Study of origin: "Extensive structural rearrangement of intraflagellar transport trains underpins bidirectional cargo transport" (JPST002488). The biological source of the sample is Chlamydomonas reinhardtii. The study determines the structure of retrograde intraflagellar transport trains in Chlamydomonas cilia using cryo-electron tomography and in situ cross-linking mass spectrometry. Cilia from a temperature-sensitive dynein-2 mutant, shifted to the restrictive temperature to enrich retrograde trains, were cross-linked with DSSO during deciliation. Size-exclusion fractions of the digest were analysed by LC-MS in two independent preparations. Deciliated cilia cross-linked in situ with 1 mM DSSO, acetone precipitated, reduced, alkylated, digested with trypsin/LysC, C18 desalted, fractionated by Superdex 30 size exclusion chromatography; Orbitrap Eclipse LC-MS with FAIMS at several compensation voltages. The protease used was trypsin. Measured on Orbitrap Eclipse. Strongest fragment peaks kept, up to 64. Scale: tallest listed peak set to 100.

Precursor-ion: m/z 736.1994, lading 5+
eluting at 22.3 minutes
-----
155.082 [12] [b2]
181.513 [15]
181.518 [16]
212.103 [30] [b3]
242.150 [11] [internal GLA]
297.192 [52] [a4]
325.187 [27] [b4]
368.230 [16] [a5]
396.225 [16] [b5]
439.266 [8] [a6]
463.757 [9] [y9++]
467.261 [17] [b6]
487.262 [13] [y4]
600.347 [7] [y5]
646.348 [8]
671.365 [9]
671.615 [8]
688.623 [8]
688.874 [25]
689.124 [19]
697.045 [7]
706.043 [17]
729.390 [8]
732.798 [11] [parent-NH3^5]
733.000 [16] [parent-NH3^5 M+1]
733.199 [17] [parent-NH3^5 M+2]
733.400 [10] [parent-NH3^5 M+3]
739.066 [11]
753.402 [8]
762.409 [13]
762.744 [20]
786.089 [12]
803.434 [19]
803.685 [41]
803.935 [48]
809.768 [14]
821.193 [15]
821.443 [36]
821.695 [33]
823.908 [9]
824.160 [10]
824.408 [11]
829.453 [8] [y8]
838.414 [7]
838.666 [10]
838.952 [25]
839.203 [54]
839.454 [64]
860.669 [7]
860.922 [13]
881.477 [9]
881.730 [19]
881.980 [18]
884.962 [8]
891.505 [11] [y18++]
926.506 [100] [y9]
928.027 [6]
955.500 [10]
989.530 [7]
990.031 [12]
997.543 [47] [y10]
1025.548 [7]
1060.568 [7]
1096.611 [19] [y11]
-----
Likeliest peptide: GPGLAAPTASGHLSGVLGSGHAGPIAPLHVAPASALPSQR, 90%
Mass error: +0.2 ppm
Matched intensity: 39%
Backbone bonds with an ion: 12 of 39
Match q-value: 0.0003
Protein: Uncharacterized protein (CHLRE_03g195100v5, A0A2K3DYM2)
Precursor neutral mass: 3675.961 Da
Residues whose order the peaks leave open: G1-P2, P7-A22, G23-H29, A33-A35, P37-R40